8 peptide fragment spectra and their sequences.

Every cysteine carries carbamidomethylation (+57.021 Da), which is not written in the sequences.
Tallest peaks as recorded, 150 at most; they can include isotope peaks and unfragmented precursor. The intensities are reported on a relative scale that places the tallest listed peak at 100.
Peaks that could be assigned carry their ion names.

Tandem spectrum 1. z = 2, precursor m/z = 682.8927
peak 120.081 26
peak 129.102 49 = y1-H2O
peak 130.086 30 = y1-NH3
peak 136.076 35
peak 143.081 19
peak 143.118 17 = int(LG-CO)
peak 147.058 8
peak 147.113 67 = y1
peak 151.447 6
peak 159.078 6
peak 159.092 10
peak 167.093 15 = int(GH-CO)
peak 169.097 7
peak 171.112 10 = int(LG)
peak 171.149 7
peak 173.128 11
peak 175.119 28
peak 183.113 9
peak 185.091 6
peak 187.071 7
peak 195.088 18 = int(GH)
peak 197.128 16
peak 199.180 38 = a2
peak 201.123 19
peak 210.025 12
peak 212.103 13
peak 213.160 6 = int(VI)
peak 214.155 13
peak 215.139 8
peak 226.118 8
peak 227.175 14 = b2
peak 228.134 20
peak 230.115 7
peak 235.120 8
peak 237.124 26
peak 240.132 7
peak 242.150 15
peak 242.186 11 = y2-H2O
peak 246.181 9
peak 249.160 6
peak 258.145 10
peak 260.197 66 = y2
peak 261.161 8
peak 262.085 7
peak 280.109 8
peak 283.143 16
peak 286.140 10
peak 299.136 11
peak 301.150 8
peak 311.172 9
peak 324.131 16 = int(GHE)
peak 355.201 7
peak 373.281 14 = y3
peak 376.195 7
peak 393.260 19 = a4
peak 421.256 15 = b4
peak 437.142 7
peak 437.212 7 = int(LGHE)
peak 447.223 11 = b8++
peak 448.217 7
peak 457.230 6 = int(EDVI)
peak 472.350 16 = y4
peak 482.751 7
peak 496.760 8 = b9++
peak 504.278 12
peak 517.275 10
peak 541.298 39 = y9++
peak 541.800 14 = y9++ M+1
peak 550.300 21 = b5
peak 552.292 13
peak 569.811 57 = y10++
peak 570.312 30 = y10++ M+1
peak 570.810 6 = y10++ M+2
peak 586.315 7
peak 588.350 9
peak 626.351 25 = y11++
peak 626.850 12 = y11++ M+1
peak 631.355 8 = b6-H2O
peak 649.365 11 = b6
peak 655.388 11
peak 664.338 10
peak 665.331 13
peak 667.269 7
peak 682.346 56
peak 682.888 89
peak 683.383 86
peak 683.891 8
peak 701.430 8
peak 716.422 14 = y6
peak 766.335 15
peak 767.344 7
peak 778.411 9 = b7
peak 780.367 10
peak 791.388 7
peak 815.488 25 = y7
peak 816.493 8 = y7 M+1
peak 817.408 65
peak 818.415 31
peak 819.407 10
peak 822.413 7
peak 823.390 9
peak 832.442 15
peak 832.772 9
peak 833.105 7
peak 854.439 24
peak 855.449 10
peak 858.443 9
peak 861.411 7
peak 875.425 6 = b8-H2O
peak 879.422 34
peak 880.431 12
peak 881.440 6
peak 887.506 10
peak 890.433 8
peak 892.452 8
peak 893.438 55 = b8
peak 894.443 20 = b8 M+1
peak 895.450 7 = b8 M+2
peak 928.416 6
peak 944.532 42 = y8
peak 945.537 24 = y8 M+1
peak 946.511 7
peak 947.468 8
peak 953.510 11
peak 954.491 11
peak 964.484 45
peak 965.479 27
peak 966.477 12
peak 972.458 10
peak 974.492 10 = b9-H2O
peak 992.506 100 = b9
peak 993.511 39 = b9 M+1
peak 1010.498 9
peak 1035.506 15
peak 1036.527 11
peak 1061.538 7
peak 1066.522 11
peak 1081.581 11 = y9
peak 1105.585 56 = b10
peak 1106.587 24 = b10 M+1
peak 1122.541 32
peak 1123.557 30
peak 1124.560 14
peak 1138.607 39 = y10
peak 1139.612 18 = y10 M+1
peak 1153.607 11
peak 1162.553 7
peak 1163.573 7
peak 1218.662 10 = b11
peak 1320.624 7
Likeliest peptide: LLGHEVEDVIIK
Chance of being right: 99%
Modified residues: none
Elemental formula: C62H105N15O19
Intensity explained: 45%
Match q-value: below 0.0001
Measured neutral mass: 1363.771 Da

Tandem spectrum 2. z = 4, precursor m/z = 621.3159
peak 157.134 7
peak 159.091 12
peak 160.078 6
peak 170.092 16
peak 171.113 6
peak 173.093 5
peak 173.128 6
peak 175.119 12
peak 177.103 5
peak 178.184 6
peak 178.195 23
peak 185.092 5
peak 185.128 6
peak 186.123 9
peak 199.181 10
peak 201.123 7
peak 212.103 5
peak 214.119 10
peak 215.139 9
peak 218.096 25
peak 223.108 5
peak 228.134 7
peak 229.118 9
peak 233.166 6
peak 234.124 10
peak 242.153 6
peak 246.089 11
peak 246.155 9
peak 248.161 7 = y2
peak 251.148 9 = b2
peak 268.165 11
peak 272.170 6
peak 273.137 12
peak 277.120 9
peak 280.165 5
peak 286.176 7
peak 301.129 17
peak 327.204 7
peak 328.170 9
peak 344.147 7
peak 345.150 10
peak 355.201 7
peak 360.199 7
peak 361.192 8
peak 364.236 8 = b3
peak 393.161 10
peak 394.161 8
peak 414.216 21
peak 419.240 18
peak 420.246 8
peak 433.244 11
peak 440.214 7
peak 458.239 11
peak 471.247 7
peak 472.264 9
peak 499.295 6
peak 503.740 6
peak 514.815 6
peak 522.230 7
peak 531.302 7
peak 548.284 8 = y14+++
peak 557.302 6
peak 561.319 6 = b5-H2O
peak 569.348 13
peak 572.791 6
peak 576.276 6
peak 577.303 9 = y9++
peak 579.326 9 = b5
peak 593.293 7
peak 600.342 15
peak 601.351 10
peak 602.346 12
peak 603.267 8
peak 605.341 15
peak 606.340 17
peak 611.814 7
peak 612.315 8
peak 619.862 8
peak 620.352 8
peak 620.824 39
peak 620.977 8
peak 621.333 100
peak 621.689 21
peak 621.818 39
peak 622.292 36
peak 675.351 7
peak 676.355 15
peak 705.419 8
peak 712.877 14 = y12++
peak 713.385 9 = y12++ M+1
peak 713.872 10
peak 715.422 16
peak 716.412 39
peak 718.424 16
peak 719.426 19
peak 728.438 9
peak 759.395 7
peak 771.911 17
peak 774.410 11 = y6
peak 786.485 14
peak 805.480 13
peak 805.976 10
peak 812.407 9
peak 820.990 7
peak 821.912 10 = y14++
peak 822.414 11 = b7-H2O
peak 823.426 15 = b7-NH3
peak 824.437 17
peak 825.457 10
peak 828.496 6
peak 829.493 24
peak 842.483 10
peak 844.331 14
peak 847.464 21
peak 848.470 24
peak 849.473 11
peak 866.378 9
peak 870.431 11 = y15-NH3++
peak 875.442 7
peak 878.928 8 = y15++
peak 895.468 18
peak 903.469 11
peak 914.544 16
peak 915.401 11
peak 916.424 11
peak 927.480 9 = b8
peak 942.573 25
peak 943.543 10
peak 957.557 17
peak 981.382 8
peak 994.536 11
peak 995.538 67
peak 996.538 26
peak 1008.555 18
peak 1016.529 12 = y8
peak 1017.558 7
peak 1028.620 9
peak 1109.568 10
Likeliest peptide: LHLSQFNSMSALHEIYSYITK
Chance of being right: 90%
Modified residues: none
Elemental formula: C113H172N28O33S
Intensity explained: 10%
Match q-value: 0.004
Measured neutral mass: 2481.234 Da

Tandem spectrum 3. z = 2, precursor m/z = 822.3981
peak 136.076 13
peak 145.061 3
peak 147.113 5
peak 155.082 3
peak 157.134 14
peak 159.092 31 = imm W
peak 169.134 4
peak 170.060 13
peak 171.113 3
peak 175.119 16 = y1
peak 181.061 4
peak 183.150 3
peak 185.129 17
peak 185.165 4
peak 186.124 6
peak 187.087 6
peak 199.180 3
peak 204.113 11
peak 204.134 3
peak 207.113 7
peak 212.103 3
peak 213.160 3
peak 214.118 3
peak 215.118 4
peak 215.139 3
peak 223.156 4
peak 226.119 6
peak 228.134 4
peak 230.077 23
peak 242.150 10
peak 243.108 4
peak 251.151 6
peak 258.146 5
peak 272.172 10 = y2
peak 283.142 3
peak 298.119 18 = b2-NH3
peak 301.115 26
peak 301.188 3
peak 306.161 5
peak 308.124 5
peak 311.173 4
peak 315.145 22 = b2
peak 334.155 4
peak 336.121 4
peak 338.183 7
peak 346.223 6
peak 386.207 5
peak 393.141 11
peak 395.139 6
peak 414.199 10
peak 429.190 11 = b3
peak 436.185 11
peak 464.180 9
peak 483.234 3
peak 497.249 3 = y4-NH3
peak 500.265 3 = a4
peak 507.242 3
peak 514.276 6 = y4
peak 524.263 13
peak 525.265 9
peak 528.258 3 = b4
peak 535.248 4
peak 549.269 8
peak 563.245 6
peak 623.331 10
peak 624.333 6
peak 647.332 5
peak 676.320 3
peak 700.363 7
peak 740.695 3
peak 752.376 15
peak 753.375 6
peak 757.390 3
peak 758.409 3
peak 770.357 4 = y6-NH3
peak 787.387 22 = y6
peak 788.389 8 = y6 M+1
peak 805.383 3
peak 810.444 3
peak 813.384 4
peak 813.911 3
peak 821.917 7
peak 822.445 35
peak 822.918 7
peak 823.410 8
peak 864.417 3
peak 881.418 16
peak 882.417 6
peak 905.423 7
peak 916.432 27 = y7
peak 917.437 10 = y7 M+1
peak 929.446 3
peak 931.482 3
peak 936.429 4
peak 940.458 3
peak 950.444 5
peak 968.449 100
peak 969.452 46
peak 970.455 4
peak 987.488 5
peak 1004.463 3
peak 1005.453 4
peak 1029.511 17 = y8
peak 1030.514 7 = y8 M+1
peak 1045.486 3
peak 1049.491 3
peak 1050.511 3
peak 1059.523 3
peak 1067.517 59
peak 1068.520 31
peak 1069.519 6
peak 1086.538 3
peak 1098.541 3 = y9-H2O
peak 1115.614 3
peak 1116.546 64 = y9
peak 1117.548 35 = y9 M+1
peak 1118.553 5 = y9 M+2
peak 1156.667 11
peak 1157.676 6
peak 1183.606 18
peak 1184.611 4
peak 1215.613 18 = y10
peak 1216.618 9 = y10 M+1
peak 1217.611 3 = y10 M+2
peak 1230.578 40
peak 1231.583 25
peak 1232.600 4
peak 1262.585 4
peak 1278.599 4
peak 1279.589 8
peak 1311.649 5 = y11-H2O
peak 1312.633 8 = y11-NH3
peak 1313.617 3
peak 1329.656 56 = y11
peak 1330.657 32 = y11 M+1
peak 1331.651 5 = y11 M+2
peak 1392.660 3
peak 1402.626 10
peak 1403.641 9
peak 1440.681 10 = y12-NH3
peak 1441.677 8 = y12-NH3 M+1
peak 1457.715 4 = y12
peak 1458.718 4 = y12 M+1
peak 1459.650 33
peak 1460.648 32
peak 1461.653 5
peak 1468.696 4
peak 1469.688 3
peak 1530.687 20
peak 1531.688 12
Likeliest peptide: WQNVSLESWNQPR
Chance of being right: 99%
Modified residues: none
Elemental formula: C73H106N22O22
Intensity explained: 31%
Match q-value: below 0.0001
Measured neutral mass: 1642.782 Da

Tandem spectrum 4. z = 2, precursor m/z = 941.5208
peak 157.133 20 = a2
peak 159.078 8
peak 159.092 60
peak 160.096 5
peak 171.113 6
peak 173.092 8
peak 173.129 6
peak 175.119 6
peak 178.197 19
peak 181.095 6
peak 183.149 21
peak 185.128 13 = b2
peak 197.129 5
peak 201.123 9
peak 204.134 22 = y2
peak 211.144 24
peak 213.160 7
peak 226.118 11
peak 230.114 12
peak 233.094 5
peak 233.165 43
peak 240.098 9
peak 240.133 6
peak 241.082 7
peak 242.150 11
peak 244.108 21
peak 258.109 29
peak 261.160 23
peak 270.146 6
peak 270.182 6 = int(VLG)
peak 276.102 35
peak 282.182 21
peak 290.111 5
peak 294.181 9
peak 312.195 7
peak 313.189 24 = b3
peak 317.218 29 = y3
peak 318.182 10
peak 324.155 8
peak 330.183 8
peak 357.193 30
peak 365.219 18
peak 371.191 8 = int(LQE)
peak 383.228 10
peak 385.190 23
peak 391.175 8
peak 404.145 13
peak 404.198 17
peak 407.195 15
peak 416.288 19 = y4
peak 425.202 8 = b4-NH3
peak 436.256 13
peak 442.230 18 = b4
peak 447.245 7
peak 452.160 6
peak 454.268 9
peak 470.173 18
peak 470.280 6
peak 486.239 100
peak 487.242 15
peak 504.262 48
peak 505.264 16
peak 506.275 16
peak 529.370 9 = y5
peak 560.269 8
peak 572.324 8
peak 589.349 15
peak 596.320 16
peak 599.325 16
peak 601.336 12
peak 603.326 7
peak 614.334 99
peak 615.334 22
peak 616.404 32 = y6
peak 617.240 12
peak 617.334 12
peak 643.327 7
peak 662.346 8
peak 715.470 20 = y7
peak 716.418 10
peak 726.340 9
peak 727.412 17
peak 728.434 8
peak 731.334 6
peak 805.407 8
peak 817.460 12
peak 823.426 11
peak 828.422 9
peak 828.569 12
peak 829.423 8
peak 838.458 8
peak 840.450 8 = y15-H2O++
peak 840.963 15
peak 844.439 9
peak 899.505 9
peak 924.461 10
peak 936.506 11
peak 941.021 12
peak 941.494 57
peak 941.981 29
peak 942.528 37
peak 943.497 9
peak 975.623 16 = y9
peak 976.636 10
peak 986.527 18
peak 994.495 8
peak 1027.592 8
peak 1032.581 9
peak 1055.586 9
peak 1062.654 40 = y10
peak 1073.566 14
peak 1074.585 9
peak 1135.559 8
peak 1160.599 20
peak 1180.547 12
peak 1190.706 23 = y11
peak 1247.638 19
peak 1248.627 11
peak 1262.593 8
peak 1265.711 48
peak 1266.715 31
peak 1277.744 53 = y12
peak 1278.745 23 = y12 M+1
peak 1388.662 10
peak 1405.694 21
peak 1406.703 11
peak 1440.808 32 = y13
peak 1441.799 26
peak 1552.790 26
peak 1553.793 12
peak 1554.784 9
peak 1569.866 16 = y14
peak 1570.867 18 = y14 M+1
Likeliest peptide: ALQEYSQSFIVSLVLGK
Chance of being right: 99%
Modified residues: none
Elemental formula: C87H140N20O26
Intensity explained: 20%
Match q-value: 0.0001
Measured neutral mass: 1881.027 Da

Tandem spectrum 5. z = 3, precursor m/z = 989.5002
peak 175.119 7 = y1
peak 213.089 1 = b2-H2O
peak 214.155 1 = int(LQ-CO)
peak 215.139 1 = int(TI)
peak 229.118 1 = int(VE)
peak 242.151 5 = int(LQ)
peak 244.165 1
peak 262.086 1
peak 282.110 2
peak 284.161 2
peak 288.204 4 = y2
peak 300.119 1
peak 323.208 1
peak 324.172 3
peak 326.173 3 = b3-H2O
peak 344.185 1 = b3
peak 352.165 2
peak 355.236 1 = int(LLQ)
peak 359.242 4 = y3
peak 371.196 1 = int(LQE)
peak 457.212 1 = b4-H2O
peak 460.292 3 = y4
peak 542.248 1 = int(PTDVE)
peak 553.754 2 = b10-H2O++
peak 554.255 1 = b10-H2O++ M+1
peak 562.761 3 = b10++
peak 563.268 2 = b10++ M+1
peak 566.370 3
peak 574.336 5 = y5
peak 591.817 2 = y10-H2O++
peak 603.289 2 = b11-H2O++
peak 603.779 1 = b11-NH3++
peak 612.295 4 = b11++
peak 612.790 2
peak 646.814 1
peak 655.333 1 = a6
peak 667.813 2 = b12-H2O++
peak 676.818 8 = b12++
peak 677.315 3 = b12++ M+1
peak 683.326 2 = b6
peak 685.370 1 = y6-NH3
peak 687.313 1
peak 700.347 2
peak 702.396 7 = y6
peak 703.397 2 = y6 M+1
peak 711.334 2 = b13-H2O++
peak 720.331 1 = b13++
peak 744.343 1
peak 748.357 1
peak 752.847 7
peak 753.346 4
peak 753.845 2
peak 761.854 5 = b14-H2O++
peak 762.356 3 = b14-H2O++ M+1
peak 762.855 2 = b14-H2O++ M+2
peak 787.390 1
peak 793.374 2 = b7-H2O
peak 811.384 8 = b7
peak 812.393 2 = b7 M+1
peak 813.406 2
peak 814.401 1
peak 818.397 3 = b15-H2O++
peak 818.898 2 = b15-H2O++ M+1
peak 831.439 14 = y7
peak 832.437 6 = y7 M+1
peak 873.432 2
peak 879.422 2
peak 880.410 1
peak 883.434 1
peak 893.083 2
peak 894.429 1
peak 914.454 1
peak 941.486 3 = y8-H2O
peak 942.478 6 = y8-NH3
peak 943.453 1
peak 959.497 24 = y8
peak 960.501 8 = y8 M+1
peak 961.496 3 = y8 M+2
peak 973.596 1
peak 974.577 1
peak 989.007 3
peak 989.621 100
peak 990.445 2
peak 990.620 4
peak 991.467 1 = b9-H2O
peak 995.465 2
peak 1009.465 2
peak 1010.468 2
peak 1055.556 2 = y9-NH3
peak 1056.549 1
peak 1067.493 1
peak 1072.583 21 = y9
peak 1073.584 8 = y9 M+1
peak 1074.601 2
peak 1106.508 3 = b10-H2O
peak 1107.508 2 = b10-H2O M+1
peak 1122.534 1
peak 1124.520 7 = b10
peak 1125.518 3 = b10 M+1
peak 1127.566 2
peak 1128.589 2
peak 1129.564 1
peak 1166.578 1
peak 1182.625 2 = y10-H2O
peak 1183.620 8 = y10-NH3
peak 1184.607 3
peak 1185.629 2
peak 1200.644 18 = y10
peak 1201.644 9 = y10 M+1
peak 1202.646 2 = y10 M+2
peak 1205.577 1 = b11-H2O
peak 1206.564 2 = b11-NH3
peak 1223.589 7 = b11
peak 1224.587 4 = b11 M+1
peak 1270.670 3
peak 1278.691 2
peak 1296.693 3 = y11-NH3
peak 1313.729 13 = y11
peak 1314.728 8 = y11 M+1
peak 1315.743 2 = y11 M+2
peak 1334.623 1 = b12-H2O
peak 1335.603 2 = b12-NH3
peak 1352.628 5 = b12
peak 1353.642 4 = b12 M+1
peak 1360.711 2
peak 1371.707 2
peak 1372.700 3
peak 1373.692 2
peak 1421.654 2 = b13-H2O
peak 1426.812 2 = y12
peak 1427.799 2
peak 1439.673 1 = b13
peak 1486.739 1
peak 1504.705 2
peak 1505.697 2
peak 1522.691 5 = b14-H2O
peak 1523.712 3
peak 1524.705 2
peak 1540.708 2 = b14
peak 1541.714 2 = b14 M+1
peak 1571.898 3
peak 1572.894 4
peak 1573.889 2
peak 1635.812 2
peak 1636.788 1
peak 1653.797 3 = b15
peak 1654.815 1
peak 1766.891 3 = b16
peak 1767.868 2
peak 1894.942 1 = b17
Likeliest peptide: ETIMAHQPTDVESTLLQLQEQNTAIR
Chance of being right: 99%
Modified residues: none
Elemental formula: C125H208N36O45S
Intensity explained: 59%
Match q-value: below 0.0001
Measured neutral mass: 2965.479 Da

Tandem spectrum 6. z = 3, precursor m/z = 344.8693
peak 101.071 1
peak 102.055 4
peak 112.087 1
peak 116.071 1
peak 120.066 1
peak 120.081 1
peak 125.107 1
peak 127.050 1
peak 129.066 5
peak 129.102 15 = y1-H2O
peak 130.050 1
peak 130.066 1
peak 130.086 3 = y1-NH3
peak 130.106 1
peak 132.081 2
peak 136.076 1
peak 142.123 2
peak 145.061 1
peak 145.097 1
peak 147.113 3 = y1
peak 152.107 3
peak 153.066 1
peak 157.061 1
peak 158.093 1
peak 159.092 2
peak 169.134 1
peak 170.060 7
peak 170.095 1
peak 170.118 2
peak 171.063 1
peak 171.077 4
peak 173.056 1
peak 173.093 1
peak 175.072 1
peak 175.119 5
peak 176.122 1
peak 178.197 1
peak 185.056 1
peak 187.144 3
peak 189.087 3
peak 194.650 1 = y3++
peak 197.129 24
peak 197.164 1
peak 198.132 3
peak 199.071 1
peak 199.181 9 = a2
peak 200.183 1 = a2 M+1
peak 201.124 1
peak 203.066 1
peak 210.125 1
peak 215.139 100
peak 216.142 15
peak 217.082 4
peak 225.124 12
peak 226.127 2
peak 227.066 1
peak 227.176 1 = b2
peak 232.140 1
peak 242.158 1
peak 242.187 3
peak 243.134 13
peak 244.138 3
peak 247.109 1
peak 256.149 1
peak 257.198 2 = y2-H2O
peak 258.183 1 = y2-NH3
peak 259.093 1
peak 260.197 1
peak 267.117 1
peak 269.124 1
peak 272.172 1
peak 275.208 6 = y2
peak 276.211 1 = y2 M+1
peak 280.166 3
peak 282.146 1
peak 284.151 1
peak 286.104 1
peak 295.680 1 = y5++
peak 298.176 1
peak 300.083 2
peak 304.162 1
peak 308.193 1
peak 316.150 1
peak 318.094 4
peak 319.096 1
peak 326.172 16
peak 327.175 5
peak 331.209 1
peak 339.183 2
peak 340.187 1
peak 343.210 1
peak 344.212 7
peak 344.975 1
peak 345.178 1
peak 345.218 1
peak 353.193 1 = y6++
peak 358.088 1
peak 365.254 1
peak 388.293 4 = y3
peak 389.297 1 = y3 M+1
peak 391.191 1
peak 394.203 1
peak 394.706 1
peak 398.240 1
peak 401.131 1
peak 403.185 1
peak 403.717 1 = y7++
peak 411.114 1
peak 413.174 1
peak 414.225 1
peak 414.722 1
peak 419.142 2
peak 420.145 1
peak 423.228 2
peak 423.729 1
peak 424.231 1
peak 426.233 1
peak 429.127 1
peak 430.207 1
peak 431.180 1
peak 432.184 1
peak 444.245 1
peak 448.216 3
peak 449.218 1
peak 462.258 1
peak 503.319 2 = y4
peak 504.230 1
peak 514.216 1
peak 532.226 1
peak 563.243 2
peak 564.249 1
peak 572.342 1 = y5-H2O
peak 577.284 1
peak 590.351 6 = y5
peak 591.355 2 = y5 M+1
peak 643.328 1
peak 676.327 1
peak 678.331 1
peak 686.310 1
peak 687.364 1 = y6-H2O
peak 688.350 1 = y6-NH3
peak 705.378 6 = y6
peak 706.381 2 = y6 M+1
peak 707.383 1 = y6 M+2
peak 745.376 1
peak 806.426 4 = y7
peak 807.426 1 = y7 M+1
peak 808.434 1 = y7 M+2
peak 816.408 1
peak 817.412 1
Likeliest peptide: LLTDSDLKK
Chance of being right: 90%
Modified residues: none
Elemental formula: C45H81N11O16
Intensity explained: 19%
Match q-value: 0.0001
Measured neutral mass: 1031.586 Da

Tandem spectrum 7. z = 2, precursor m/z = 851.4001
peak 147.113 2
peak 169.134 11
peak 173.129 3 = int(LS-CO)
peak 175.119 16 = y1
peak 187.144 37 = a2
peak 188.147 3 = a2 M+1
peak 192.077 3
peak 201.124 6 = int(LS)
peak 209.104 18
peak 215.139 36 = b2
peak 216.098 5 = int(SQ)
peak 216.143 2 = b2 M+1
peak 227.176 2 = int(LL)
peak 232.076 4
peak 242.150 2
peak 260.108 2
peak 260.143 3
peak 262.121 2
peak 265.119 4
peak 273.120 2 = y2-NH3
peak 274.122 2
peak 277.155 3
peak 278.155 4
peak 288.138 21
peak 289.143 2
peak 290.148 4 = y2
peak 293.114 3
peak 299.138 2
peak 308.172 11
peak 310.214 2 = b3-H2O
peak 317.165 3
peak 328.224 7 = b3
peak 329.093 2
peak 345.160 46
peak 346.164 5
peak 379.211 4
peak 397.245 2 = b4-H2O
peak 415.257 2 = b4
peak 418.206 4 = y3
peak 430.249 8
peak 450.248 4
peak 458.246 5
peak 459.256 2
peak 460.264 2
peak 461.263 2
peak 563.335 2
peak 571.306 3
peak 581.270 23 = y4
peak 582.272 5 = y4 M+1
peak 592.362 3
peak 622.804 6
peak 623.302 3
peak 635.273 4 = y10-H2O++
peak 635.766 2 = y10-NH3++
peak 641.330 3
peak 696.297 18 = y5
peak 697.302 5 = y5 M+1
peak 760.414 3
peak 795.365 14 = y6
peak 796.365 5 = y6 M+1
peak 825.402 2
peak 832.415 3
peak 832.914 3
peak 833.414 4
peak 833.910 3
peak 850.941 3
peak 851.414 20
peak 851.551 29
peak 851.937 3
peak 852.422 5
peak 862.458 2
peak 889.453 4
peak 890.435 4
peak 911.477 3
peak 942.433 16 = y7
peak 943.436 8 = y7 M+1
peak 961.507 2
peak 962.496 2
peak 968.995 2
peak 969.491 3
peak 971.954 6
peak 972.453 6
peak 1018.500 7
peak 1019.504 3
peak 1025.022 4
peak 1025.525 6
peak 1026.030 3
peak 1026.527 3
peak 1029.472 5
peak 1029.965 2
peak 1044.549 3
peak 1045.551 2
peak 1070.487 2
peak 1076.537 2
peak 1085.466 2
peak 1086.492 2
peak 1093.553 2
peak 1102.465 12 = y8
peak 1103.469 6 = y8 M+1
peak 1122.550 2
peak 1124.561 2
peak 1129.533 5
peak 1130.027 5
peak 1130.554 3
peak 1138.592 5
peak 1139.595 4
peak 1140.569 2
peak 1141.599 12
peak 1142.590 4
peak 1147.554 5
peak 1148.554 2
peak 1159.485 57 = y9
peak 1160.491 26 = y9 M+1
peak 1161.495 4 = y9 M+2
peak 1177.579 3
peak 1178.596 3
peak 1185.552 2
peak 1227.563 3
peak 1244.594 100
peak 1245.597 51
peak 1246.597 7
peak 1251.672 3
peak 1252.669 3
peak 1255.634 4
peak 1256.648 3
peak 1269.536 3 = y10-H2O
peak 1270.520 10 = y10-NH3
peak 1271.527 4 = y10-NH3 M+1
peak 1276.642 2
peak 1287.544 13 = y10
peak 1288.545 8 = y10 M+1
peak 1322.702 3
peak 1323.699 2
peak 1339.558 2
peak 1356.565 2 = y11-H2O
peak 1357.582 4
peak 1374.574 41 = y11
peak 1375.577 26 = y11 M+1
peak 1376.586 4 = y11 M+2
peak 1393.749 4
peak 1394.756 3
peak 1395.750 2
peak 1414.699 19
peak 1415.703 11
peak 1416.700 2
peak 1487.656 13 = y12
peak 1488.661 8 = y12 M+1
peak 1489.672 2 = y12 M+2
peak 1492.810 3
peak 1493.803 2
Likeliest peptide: TLLSQGCFVDYQDR
Chance of being right: 99%
Modified residues: only the fixed ones
Elemental formula: C73H112N20O25S
Intensity explained: 42%
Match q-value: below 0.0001
Measured neutral mass: 1700.786 Da

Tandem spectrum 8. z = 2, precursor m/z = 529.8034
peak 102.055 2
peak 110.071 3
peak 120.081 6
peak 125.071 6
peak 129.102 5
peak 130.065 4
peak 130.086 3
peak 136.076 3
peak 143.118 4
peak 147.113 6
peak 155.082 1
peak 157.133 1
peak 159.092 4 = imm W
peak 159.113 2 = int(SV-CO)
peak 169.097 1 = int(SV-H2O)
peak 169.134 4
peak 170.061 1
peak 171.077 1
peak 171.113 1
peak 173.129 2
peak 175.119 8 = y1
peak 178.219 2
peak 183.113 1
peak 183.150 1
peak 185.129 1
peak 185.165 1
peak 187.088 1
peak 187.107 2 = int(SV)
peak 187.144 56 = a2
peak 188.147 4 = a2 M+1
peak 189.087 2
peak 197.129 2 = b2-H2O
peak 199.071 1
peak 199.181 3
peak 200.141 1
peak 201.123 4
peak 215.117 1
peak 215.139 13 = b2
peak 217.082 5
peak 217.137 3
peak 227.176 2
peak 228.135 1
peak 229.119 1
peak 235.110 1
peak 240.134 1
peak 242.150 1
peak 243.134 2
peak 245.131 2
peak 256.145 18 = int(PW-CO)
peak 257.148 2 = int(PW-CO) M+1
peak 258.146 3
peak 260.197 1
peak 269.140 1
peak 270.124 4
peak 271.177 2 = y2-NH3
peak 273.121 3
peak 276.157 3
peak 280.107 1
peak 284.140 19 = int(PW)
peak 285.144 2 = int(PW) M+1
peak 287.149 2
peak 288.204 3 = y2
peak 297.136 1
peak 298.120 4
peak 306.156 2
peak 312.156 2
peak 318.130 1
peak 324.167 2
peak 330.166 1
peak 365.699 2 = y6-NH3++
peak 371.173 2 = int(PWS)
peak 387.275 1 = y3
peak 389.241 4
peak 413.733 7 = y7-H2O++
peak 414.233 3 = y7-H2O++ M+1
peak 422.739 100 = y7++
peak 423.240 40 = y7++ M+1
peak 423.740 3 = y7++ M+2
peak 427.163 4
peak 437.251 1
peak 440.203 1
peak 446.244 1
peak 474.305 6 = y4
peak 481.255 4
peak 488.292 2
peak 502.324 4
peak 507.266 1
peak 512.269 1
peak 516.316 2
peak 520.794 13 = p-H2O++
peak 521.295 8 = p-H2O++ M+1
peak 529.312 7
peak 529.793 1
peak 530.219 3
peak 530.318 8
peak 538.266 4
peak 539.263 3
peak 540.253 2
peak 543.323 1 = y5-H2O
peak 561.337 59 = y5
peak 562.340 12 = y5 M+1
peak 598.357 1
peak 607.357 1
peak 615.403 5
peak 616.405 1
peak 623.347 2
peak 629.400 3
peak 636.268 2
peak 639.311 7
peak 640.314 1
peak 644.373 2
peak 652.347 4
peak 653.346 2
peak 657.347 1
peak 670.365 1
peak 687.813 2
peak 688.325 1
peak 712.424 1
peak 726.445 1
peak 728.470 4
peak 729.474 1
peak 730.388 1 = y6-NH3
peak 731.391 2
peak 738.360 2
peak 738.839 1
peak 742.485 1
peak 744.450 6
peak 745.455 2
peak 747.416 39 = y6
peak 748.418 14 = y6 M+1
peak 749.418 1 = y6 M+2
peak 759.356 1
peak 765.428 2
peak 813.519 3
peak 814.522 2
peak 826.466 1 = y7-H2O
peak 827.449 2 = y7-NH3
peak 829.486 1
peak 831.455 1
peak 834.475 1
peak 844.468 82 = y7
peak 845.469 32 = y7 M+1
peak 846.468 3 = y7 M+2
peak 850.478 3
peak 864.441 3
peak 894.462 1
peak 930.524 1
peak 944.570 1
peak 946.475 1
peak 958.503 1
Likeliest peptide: TLPWSSVLR
Chance of being right: 99%
Modified residues: none
Elemental formula: C49H79N13O13
Intensity explained: 69%
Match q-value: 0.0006
Measured neutral mass: 1057.592 Da

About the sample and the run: Source organism: Homo sapiens. The proteins underwent trypsin digestion. Instrument = Orbitrap Fusion Lumos; fragmentation = HCD.